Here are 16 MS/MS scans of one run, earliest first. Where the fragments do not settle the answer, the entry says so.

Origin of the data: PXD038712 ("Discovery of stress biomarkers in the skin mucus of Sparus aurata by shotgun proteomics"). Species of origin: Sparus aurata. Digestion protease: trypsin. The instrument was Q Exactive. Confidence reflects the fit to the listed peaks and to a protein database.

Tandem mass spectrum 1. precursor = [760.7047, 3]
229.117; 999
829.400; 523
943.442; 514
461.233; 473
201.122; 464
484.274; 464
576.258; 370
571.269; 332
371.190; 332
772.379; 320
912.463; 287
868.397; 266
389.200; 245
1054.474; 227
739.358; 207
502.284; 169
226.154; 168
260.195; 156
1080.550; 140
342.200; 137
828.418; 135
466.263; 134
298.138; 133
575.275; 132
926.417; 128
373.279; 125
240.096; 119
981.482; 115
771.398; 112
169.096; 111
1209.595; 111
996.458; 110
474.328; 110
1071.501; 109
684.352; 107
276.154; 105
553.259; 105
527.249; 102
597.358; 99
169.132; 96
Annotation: {"y2": 276.15, "y4": 461.23, "y5": 576.26, "y7": 772.38, "y8": 829.40, "y9": 943.44, "y10": 1071.50, "b2": 229.12, "b3": 342.20, "b8": 912.46, "b10": 1080.55, "b11": 1209.60, "y9-NH3": 926.42, "y10-NH3": 1054.47, "y10-H2O^2": 527.25, "a2": 201.12, "internal-PA": 169.10, "internal-PK": 226.15, "internal-PAE": 298.14, "internal-PKEDT": 571.27}
Interpretation: VELPKEDTPAEQNGPVN[Deamidated]GQEK
Certainty: 90%
Mods: deamidation on N17
Formula: C96H154N26O38
Calculated mass: 2279.0917 Da
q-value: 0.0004
Protein's organism: Sparus aurata

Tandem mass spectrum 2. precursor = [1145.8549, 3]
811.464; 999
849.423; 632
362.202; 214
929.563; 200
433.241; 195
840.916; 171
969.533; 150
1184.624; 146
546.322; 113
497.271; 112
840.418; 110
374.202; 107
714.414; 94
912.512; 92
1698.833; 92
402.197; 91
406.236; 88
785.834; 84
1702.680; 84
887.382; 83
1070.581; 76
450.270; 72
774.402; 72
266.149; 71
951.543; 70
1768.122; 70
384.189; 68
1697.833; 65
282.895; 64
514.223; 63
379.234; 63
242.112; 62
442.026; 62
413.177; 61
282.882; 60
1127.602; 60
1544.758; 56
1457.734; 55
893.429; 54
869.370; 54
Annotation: {"y3": 362.20, "y4": 433.24, "y5": 546.32, "y7": 714.41, "y8": 811.46, "y8^2": 406.24, "y9": 912.51, "y10": 969.53, "y11": 1070.58, "y12": 1127.60, "y13": 1184.62, "y19": 1697.83, "y19^2": 849.42, "b5": 402.20, "y19-H2O^2": 840.42, "y19-NH3^2": 840.92, "b5-H2O": 384.19, "b6-H2O": 497.27, "a5": 374.20, "internal-SPG": 242.11, "internal-PPA": 266.15, "internal-PPAI": 379.23, "internal-PGSGN": 413.18, "internal-PPAIA": 450.27, "internal-PGSGNT": 514.22, "y19 isotope": 1698.83}
Interpretation: TSGGVLSSSSNNDENNSSPGSGNTGGTGTPPAIASQK isolated at M+1
Certainty: 40%
Not ruled out: TSGGVLSSSSNNDENNSSPGSGN[Deamidated]TGGTGTPPAIASQK - 10%; TSGGVLSSSSNNDEN[Deamidated]NSSPGSGNTGGTGTPPAIASQK - 10%; TSGGVLSSSSNNDENN[Deamidated]SSPGSGNTGGTGTPPAIASQK - 10%

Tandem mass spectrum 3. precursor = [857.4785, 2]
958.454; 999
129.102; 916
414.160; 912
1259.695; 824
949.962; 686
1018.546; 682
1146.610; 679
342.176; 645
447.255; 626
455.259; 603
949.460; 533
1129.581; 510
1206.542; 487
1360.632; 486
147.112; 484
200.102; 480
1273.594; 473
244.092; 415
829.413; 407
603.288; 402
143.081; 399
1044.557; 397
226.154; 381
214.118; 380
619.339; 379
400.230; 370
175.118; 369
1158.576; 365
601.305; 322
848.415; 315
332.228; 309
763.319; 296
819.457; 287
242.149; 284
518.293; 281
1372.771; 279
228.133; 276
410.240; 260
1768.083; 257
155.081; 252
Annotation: {"y1": 147.11, "y3": 332.23, "y4": 447.26, "y5": 518.29, "y6": 619.34, "y8": 819.46, "y10": 1018.55, "y11": 1146.61, "y12": 1259.70, "y13": 1372.77, "b2": 143.08, "b3": 214.12, "b4": 342.18, "b5": 455.26, "y1-H2O": 129.10, "y11-NH3": 1129.58, "internal-AQ": 200.10, "internal-QL": 242.15, "internal-AN[Deamidated]G": 244.09}
Interpretation: AAAQLLQAQSLTAN[Deamidated]GKK
Certainty: 98%
Mods: deamidation on N14
Formula: C73H128N22O25
Calculated mass: 1712.9421 Da
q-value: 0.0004
Protein's organism: Sparus aurata

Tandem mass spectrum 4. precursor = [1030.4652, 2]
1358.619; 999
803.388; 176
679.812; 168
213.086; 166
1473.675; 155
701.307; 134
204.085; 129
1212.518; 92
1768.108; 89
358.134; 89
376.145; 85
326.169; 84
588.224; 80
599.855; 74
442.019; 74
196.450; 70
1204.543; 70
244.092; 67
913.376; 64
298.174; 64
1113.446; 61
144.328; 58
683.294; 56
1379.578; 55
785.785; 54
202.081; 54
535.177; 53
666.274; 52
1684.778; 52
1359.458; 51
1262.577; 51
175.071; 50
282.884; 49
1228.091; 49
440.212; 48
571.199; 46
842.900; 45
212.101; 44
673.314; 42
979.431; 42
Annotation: {"y9": 979.43, "y11": 1204.54, "y13": 1358.62, "y13^2": 679.81, "b2": 175.07, "b4": 376.15, "b6": 588.22, "b7": 701.31, "b3-H2O": 244.09, "b4-H2O": 358.13, "b6-NH3": 571.20, "b7-H2O": 683.29, "a7": 673.31, "internal-SN": 202.08, "internal-NP": 212.10, "internal-PD": 213.09, "internal-PDI": 326.17, "internal-NPDI": 440.21}
Interpretation: SSSNPDIPGPQMSAEDAEVK isolated at M+1
Certainty: 90%
Mods: none
Formula: C84H135N23O35S
Calculated mass: 2057.9212 Da
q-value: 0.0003
Protein's organism: Sparus aurata

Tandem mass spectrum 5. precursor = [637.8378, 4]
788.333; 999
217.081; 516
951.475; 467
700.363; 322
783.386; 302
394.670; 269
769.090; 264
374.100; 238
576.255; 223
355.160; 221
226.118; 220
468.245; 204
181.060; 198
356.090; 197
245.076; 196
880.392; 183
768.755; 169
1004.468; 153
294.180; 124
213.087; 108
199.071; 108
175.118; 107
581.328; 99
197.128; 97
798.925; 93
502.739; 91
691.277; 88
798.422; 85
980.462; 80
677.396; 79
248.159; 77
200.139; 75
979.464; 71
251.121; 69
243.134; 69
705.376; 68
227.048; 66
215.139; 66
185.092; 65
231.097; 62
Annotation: {"y2": 248.16, "y7": 783.39, "y9": 951.48, "y13^2": 700.36, "y15^2": 798.42, "y21^3": 768.76, "b2": 245.08, "b8-H2O^2": 468.25, "a2": 217.08, "internal-PVP": 294.18, "internal-EPQ": 355.16, "internal-PQEII": 581.33, "y21^3 isotope": 769.09, "y15^2 isotope": 798.93}
Interpretation: DEPQEIIKPVPITHPAPSSTYTK
Certainty: 90%
Mods: none
Formula: C115H182N28O37
Calculated mass: 2547.3221 Da
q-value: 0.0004
Protein's organism: Sparus aurata

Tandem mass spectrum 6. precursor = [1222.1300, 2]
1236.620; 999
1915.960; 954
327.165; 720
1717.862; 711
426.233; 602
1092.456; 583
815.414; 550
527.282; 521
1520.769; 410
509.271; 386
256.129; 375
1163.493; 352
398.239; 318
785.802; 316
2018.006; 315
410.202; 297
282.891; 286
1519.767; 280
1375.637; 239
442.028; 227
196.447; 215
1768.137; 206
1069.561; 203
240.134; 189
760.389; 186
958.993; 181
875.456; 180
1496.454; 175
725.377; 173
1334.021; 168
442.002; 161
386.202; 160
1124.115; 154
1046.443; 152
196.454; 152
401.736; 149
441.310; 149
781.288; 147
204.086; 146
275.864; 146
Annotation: {"y8": 875.46, "y11": 1236.62, "y14": 1519.77, "y14^2": 760.39, "y16": 1717.86, "y18": 1915.96, "b3": 256.13, "b4": 327.17, "b5": 426.23, "b6": 527.28, "b8": 725.38, "y3-NH3": 386.20, "b6-H2O": 509.27, "a5": 398.24, "internal-PAA": 240.13, "y14 isotope": 1520.77}
Interpretation: SPAAVTPTPTPSVPYTNGTTVQQK isolated at M+1
Certainty: 90%
Mods: none
Formula: C107H172N28O37
Calculated mass: 2441.2438 Da
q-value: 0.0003
Protein's organism: Sparus aurata

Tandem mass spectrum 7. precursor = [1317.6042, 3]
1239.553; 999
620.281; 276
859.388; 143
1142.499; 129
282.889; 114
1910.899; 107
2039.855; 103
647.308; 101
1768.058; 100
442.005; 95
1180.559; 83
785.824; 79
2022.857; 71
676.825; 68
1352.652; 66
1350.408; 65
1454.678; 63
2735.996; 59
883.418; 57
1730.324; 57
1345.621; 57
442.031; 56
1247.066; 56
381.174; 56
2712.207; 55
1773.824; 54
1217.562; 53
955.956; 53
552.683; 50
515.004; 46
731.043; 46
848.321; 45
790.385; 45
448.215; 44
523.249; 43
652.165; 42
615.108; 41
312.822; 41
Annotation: {"y4": 448.22, "y6": 647.31, "y8": 859.39, "y11": 1142.50, "y12": 1239.55, "y12^2": 620.28, "y13": 1352.65, "y13^2": 676.83, "y19": 1910.90, "y19^2": 955.96, "b11": 1217.56, "b12": 1345.62, "b19-NH3": 2022.86, "internal-PGPE": 381.17}
Interpretation: ATSREDLSDLEQC[Carbamidomethyl]SSSATTPSTATTLPGPEPDAQSEGR isolated at M+1
Certainty: 60%

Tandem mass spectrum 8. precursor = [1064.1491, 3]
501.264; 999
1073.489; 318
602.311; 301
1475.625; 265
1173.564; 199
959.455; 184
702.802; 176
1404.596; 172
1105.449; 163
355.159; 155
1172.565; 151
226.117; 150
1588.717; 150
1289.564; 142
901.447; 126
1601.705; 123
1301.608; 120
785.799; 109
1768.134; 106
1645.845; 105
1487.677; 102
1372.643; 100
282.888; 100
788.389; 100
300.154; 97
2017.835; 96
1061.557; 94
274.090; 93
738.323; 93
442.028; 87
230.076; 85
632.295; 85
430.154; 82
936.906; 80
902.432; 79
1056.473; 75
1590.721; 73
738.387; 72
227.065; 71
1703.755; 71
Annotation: {"y4": 501.26, "y5": 602.31, "y6": 788.39, "y7": 902.43, "y8": 959.46, "y9": 1073.49, "y10": 1172.57, "y11": 1301.61, "y12": 1372.64, "y13": 1487.68, "y14": 1601.71, "b3": 300.15, "b7": 738.39, "b8": 901.45, "b12": 1289.56, "b13": 1404.60, "b13^2": 702.80, "b14": 1475.63, "b14^2": 738.32, "b15": 1588.72, "y9-NH3": 1056.47, "internal-PQ": 226.12, "internal-ND": 230.08, "internal-PQE": 355.16, "internal-NDAE": 430.15, "y10 isotope": 1173.56}
Interpretation: LADPNRAYSGDEDALNDAEVNGNWTPQEK isolated at M+1
Certainty: 85%
Mods: none
Formula: C134H201N39O52
Calculated mass: 3188.4283 Da
Protein's organism: Sparus aurata

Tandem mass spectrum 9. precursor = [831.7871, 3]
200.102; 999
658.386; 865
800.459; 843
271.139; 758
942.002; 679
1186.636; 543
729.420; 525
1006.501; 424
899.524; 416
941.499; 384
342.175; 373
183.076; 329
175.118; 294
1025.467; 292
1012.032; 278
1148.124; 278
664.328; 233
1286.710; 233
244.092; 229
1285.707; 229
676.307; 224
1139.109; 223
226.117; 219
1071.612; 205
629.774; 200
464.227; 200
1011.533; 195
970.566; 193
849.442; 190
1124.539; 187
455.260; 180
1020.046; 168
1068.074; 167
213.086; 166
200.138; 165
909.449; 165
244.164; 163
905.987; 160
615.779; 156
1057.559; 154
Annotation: {"y1": 175.12, "y6": 658.39, "y7": 729.42, "y8": 800.46, "y9": 899.52, "y10": 970.57, "y11": 1071.61, "y12": 1186.64, "y13": 1285.71, "y17^2": 849.44, "y18^2": 905.99, "y19^2": 941.50, "b2": 200.10, "b3": 271.14, "b4": 342.18, "b5": 455.26, "b2-NH3": 183.08, "y19^2 isotope": 942.00, "y13 isotope": 1286.71}
Interpretation: AQAALRALSTSHVDTAVAAPSSVLR isolated at M+1
Certainty: 99%
Mods: none
Formula: C106H182N34O35
Calculated mass: 2491.3507 Da
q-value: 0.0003
Protein's organism: Sparus aurata

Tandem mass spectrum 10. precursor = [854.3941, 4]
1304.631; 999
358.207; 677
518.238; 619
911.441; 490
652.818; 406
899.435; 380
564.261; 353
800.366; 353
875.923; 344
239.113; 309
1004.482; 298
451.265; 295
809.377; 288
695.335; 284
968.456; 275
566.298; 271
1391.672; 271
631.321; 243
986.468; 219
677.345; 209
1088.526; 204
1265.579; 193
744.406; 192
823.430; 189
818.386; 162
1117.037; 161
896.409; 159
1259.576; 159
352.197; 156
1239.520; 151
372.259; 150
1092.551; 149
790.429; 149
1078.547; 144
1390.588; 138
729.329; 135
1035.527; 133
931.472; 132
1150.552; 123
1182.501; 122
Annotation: {"y3": 358.21, "y4": 518.24, "y5": 631.32, "y6": 744.41, "y8": 1035.53, "y9": 1150.55, "y10": 1265.58, "y15^2": 875.92, "y16^2": 911.44, "y17^2": 1004.48, "y19^2": 1088.53, "y20^2": 1117.04, "b2": 239.11, "b3": 352.20, "b4": 451.27, "b6": 695.34, "b7": 809.38, "b8": 896.41, "b11": 1182.50, "b12": 1239.52, "b14-NH3": 1390.59}
Interpretation: HTIVDENSNGN[Deamidated]GPAWASGVNKDDYQLIC[Carbamidomethyl]PNK
Certainty: 55%
Not ruled out: HTIVDENSN[Deamidated]GNGPAWASGVNKDDYQLIC[Carbamidomethyl]PNK - 45%
Positional isomers that this scan does not fully resolve.

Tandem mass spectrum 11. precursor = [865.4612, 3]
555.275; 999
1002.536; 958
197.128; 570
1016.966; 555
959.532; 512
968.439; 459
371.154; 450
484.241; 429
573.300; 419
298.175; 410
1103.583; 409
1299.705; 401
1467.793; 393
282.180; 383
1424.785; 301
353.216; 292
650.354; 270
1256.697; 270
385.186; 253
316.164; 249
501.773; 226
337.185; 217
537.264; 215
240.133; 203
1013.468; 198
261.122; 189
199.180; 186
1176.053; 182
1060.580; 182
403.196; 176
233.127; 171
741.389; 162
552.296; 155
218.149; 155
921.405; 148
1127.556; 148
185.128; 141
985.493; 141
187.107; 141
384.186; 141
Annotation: {"y2": 218.15, "y9": 1002.54, "y9^2": 501.77, "y10": 1103.58, "y10^2": 552.30, "y12": 1299.71, "y12^2": 650.35, "y14": 1467.79, "b4": 371.15, "b5": 484.24, "b6": 555.28, "b6-H2O": 537.26, "internal-AL": 185.13, "internal-SV": 187.11, "internal-PV": 197.13, "internal-APA": 240.13, "internal-PAL": 282.18, "internal-PVT": 298.18, "internal-PAF": 316.16, "internal-APAP": 337.19, "internal-PALA": 353.22, "internal-PSAQ": 384.19, "internal-PAFS": 403.20, "internal-PAFSVA": 573.30}
Interpretation: SDPALAPAFSVAPAPVTPSAQIMR[Deamidated]AK
Certainty: 35%

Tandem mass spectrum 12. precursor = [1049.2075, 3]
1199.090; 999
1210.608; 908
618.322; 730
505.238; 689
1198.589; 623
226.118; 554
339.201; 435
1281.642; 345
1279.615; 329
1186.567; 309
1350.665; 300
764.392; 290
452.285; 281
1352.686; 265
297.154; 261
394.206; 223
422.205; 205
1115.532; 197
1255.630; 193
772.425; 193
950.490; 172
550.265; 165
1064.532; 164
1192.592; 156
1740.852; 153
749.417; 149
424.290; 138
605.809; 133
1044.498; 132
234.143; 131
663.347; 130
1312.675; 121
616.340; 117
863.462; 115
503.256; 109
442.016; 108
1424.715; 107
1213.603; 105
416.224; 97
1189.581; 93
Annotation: {"y2": 234.14, "y4": 422.21, "y5": 550.27, "y6": 663.35, "y7": 764.39, "y8": 863.46, "y9": 950.49, "y11": 1210.61, "y11^2": 605.81, "y12": 1281.64, "y13": 1352.69, "y17": 1740.85, "y23^2": 1198.59, "b7": 749.42, "y11-H2O": 1192.59, "y23-H2O^2": 1189.58, "b5-H2O": 505.24, "b6-H2O": 618.32, "internal-PQ": 226.12, "internal-APQ": 297.15, "internal-PQL": 339.20, "internal-PAPQ": 394.21, "internal-PQLL": 452.29, "y23^2 isotope": 1199.09}
Interpretation: EPAPQLLPVTDKDGPSFAAPYSVTLQGMSK isolated at M+1
Certainty: 90%
Mods: none
Formula: C141H222N34O45S
Calculated mass: 3143.5849 Da
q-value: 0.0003
Protein's organism: Sparus aurata

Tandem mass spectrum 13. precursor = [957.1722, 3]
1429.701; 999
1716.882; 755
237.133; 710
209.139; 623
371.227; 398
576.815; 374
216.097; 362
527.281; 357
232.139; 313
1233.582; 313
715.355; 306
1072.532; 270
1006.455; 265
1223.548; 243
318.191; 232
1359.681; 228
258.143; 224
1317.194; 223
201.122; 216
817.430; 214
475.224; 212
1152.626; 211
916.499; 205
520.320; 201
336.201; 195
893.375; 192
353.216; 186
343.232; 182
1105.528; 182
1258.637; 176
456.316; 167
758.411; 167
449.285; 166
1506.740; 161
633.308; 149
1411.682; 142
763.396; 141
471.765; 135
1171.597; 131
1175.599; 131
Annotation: {"y2": 232.14, "y5": 475.22, "y8": 758.41, "y11": 1072.53, "y12": 1171.60, "y13": 1258.64, "y14": 1359.68, "y15": 1506.74, "y17": 1716.88, "b2": 237.13, "b3": 336.20, "b4": 449.29, "b5": 520.32, "b10^2": 527.28, "b11": 1152.63, "b11^2": 576.82, "b3-H2O": 318.19, "a2": 209.14, "internal-PNGHQV": 633.31}
Interpretation: HVVLAPNGHQVPLFTSVDAQGLLGADGR isolated at M+1
Certainty: 90%
Mods: none
Formula: C127H202N38O38
Calculated mass: 2867.5042 Da
Protein's organism: Sparus aurata

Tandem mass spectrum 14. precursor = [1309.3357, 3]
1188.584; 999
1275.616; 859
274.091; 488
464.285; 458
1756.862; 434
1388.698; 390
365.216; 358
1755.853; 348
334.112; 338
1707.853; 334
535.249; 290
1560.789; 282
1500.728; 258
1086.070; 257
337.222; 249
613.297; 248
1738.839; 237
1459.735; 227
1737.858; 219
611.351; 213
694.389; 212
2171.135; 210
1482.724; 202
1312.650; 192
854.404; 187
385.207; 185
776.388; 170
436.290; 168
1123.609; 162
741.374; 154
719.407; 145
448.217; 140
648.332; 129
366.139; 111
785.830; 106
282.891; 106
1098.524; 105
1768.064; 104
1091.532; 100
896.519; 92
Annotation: {"y3": 448.22, "y4": 535.25, "y5": 648.33, "y6": 776.39, "y9": 1091.53, "y10": 1188.58, "y11": 1275.62, "y12": 1388.70, "y13": 1459.74, "y14": 1560.79, "y15": 1707.85, "y20": 2171.14, "y20^2": 1086.07, "b4": 385.21, "b6": 613.30, "b9": 854.40, "b11": 1098.52, "b13": 1312.65, "b15": 1500.73, "b18": 1755.85, "b15-H2O": 1482.72, "b18-H2O": 1737.86, "internal-PGPL": 365.22, "internal-PGPLV": 464.29, "internal-PGPLVF": 611.35, "b18 isotope": 1756.86}
Interpretation: SPLSPMPGSPFTLSTPSAPGPLVFTALSPDSLQLSWDK
Certainty: 90%
Mods: none
Formula: C180H277N41O55S
Calculated mass: 3924.9859 Da
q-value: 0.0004
Protein's organism: Sparus aurata

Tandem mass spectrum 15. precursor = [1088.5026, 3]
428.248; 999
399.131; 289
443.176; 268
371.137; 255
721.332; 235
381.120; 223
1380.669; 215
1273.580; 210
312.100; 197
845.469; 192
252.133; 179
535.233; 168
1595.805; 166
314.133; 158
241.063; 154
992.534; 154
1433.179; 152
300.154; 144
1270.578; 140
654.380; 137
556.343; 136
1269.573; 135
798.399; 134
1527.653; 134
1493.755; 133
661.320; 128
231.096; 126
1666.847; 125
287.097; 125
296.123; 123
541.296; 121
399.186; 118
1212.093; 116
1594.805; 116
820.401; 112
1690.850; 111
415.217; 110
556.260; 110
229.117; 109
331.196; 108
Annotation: {"y3": 331.20, "y4": 428.25, "y5": 556.34, "y8": 845.47, "y9": 992.53, "y12": 1380.67, "y13": 1493.76, "y14": 1594.81, "y21^2": 1212.09, "y25^2": 1433.18, "b2": 241.06, "b3": 312.10, "b4": 399.13, "b4-H2O": 381.12, "a4": 371.14, "internal-PSE-H2O": 296.12, "internal-PSE": 314.13, "internal-PSEE": 443.18, "internal-PSEEL": 556.26, "y14 isotope": 1595.81}
Interpretation: C[Pyro-carbamidomethyl]PASPSEELQDC[Carbamidomethyl]IQATLSDWFSTTKPPSK
Certainty: 40%

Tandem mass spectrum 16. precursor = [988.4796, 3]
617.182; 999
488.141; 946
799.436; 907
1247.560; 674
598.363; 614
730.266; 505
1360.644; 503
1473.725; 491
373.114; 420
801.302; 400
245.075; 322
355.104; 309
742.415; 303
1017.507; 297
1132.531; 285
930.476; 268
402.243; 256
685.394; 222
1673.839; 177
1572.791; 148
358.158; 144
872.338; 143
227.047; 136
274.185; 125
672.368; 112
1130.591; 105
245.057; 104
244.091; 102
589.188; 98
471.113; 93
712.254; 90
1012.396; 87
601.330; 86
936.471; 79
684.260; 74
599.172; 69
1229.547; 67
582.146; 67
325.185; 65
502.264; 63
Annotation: {"y2": 274.19, "y3": 402.24, "y5": 598.36, "y6": 685.39, "y7": 742.42, "y8": 799.44, "y9": 930.48, "y10": 1017.51, "y11": 1132.53, "y12": 1247.56, "y13": 1360.64, "y14": 1473.73, "y15": 1572.79, "y16": 1673.84, "b2": 245.06, "b3": 373.11, "b4": 488.14, "b5": 617.18, "b6": 730.27, "b7": 801.30, "b8": 872.34, "y12-H2O": 1229.55, "b2-H2O": 227.05, "b3-H2O": 355.10, "b4-NH3": 471.11, "b5-H2O": 599.17, "b6-H2O": 712.25, "b10-H2O": 1012.40, "a5": 589.19, "internal-QD": 244.09, "internal-DE": 245.08, "internal-PVQ": 325.19, "internal-DEL": 358.16}
Interpretation: C[Pyro-carbamidomethyl]TQDELAASAFLTVLLDDSMGGSPVQVR
Certainty: 75%